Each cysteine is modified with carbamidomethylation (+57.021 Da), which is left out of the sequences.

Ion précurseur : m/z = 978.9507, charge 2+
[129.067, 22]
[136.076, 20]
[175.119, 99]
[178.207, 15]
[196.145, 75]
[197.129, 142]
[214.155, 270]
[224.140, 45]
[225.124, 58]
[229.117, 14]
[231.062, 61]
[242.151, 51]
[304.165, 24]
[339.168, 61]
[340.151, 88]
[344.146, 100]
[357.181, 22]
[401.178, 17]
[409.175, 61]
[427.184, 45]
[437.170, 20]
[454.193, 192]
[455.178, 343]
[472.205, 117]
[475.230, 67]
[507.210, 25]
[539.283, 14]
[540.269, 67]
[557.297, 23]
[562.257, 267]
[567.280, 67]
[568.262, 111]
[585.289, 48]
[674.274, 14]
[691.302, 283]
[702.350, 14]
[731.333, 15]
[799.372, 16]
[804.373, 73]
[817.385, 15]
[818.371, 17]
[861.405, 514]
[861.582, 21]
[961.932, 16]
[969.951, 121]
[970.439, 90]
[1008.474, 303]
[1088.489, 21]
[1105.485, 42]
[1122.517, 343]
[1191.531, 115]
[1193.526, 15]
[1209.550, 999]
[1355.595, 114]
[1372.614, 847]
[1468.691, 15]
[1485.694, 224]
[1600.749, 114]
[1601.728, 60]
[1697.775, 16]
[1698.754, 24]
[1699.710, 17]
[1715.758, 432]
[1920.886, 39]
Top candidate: QIDDLYSNFGIESGNER - very strong, 99%
Molecular formula: C83H125N23O32 | Precursor error: +0.4 ppm | Backbone bonds with an ion: 13 of 16 | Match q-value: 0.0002 | Order taken from the database: Q1-I2, G10-I11, G14-N15
What each peak is: 175.119 (y1), 304.165 (y2), 475.230 (y4), 562.257 (y5), 691.302 (y6), 861.405 (y8), 1008.474 (y9), 1122.517 (y10), 1209.550 (y11), 1372.614 (y12), 1485.694 (y13), 1600.749 (y14), 1715.758 (y15), 242.151 (b2), 357.181 (b3), 472.205 (b4), 585.289 (b5), 401.178 (y3-NH3), 674.274 (y6-NH3), 1105.485 (y10-NH3), 1191.531 (y11-H2O), 1355.595 (y12-NH3), 1468.691 (y13-NH3), 224.140 (b2-H2O), 225.124 (b2-NH3), 339.168 (b3-H2O), 340.151 (b3-NH3), 454.193 (b4-H2O), 455.178 (b4-NH3), 567.280 (b5-H2O), 568.262 (b5-NH3), 731.333 (b6-NH3), 817.385 (b7-H2O), 214.155 (a2), 557.297 (a5), 969.951 (prec-H2O++), 970.439 (prec-NH3++), 229.117 (internal ID), 231.062 (internal DD), 344.146 (internal IDD), 507.210 (internal DDLY), 136.076 (imm Y)

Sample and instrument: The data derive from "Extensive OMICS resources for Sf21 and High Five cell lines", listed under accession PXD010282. Organisms in this study: Spodoptera frugiperda and Trichoplusia ni. Cleavage enzyme: trypsin. Charge deconvolution was applied to those fragments whose charge was readable.